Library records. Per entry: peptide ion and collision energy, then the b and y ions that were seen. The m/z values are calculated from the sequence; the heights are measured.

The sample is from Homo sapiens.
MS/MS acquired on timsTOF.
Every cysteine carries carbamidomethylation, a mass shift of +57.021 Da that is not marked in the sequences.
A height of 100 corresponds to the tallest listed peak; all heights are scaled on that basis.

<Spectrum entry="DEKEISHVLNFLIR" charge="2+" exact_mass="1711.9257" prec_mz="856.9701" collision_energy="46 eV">
<mz>775.48 1051.54 502.21 1098.64 373.17 938.46 702.33 874.55 662.40 615.30 548.36 1011.61 1211.73 839.39</mz>
<rel_int>100.00 92.38 62.50 52.78 50.00 43.07 34.72 33.33 29.17 27.78 26.39 25.68 12.50 7.64</rel_int>
<ann>"y6" "b9" "b4" "y9" "b3" "b8" "b6" "y7" "y5" "b5" "y4" "y8" "y10" "b7"</ann>
</Spectrum>

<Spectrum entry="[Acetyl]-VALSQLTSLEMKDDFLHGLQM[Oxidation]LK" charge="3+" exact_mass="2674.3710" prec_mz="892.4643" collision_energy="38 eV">
<mz>860.93 842.46 796.40 860.92 917.47 842.46 917.47 729.88 654.38</mz>
<rel_int>100.00 68.85 66.67 64.49 58.69 52.90 43.46 42.74 16.67</rel_int>
<ann>"b15++" "b8" "y13++" "y14++" "b16++" "y7" "y15++" "b13++" "b6"</ann>
</Spectrum>

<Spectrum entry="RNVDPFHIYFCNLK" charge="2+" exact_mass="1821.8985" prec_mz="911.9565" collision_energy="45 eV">
<mz>485.25 534.27 979.51 582.30 844.40 681.34 866.43 1338.67</mz>
<rel_int>100.00 88.43 76.81 66.65 63.77 57.96 20.29 14.49</rel_int>
<ann>"b4" "y4" "b8" "b5" "y6" "y5" "b7" "y10"</ann>
</Spectrum>

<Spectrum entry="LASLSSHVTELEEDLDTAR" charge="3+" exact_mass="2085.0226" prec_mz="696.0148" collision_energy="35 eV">
<mz>795.44 462.23 696.37 819.38 907.94 951.46 851.40 695.84 756.36 575.31 347.20 1138.61 690.34 807.88 948.43 986.98 272.16 1267.65 1390.67 1061.51 569.81 1291.60 1190.55 1025.53 764.37</mz>
<rel_int>100.00 93.41 88.82 86.18 86.18 84.23 69.73 69.09 59.86 57.23 55.91 47.36 44.73 44.73 44.73 42.77 40.14 38.82 38.82 38.16 36.18 34.20 28.96 20.40 5.92</rel_int>
<ann>"b8" "y4" "b7" "y7" "y16++" "y17++" "y15++" "y12++" "b14++" "y5" "y3" "b11" "y6" "y14++" "y8" "y18++" "b3" "b12" "y12" "y9" "b11++" "y11" "y10" "b10" "y13++"</ann>
</Spectrum>

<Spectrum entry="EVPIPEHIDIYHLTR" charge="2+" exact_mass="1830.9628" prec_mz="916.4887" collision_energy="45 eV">
<mz>276.17 229.12 802.46 526.31 915.49 1030.57 1506.81 917.48 439.26 1167.63 1393.72 802.41</mz>
<rel_int>100.00 85.50 66.89 60.69 51.71 42.07 30.35 24.83 24.13 22.75 8.97 6.21</rel_int>
<ann>"y2" "b2" "y6" "y4" "b8" "y8" "y12" "y7" "b4" "y9" "y11" "b7"</ann>
</Spectrum>

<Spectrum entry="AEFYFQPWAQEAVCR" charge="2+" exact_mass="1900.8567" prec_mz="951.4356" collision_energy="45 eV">
<mz>511.22 348.16 505.26 786.35 762.36 833.39 434.22 634.30 1116.53 1244.58 1140.51 1019.47 1069.48 658.29 1391.65</mz>
<rel_int>100.00 97.56 64.01 48.17 46.34 37.21 34.16 31.71 31.10 27.44 25.00 21.95 17.08 15.25 11.58</rel_int>
<ann>"b4" "b3" "y4" "b6" "y6" "y7" "y3" "y5" "y9" "y10" "b9" "y8" "b8" "b5" "y11"</ann>
</Spectrum>

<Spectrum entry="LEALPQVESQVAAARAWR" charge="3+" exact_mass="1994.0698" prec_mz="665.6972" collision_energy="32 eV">
<mz>841.46 314.17 784.92 427.26 941.50 672.36</mz>
<rel_int>100.00 77.98 56.45 46.78 37.08 34.40</rel_int>
<ann>"y15++" "b3" "y14++" "b4" "y17++" "y12++"</ann>
</Spectrum>

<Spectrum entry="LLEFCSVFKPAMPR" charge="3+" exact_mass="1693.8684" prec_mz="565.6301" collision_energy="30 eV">
<mz>571.30 596.80 734.86 791.40 670.34 846.47 516.79 750.35 474.25 356.22 403.21 996.49 699.40 1192.60 663.32 1032.57 945.53</mz>
<rel_int>100.00 59.47 47.27 44.73 41.77 41.77 34.18 27.42 27.00 24.89 22.79 22.79 20.68 17.30 15.61 13.50 3.80</rel_int>
<ann>"y5" "y10++" "y12++" "y13++" "y11++" "y7" "y9++" "b6" "y4" "b3" "y3" "b8" "y6" "y10" "b5" "y9" "y8"</ann>
</Spectrum>

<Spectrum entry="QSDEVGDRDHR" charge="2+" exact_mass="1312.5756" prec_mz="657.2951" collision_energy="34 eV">
<mz>312.18 460.17 1002.41 583.31 1139.47</mz>
<rel_int>100.00 50.00 31.54 23.07 22.30</rel_int>
<ann>"y2" "b4" "b9" "y4" "b10"</ann>
</Spectrum>

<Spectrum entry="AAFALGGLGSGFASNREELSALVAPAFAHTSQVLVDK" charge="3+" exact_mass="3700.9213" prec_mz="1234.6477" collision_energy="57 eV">
<mz>531.29 788.45 474.29 1327.20 474.27 361.21 361.19 1501.27 845.45 1145.59 588.31 706.88 573.36 1060.54 1110.08 742.40 1412.75</mz>
<rel_int>100.00 95.75 91.50 91.50 84.03 78.71 77.64 76.61 73.39 63.82 62.74 62.74 53.17 51.07 44.68 31.91 24.46</rel_int>
<ann>"b6" "y7" "y4" "y25++" "b5" "y3" "b4" "y29++" "b10" "b24++" "b7" "y13++" "y5" "b22++" "b23++" "y14++" "y13"</ann>
</Spectrum>

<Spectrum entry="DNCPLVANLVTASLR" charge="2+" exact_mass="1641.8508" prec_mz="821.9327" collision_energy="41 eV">
<mz>646.39 600.24 759.47 288.20 770.35 1043.62 944.55 390.11 884.39 699.31 1253.76 873.52 547.32 487.16 1156.70 997.48</mz>
<rel_int>100.00 95.70 90.33 88.18 87.11 82.81 78.52 74.17 74.17 60.21 59.13 56.98 47.31 46.24 21.51 10.75</rel_int>
<ann>"y6" "b5" "y7" "y2" "b7" "y10" "y9" "b3" "b8" "b6" "y12" "y8" "y5" "b4" "y11" "b9"</ann>
</Spectrum>

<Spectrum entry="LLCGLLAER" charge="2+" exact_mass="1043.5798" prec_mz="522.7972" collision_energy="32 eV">
<mz>818.42 658.39 488.28 931.50 601.37 375.20 304.16 444.23 387.21 227.18 557.31 870.48 670.40 175.12 741.43</mz>
<rel_int>100.00 56.01 21.37 14.75 13.24 12.54 3.82 3.40 3.12 2.00 1.46 1.20 1.02 0.66 0.44</rel_int>
<ann>"y7" "y6" "y4" "y8" "y5" "y3" "y2" "b4" "b3" "b2" "b5" "b8" "b6" "y1" "b7"</ann>
</Spectrum>

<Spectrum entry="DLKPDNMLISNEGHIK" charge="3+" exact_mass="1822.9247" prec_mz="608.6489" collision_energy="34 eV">
<mz>564.29 683.34 583.32 392.70 784.39 520.78 454.28 397.26 569.29 814.38 454.27 897.48 349.19 697.36 798.41 357.21 1141.60 628.33 927.46 260.20 1127.58</mz>
<rel_int>100.00 75.98 73.73 70.95 68.16 56.45 53.61 44.70 41.89 40.77 39.67 38.55 36.87 34.08 31.84 28.49 27.93 22.90 18.99 15.09 10.61</rel_int>
<ann>"b10++" "b6" "y5" "y7++" "y7" "b9++" "y4" "y3" "b5" "b7" "b4" "y8" "y6++" "y6" "y14++" "b3" "y10" "y11++" "b8" "y2" "b10"</ann>
</Spectrum>

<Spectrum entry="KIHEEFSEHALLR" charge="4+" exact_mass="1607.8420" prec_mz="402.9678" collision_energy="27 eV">
<mz>472.32 486.77 615.81 609.38 379.25 401.29 1101.57 825.46 871.43 288.20 784.40 972.53 738.43</mz>
<rel_int>100.00 63.77 61.57 57.96 57.23 47.83 44.21 42.04 39.14 36.96 36.23 29.71 18.12</rel_int>
<ann>"y4" "y8++" "y10++" "y5" "b3" "y3" "y9" "y7" "b7" "y2" "b6" "y8" "y6"</ann>
</Spectrum>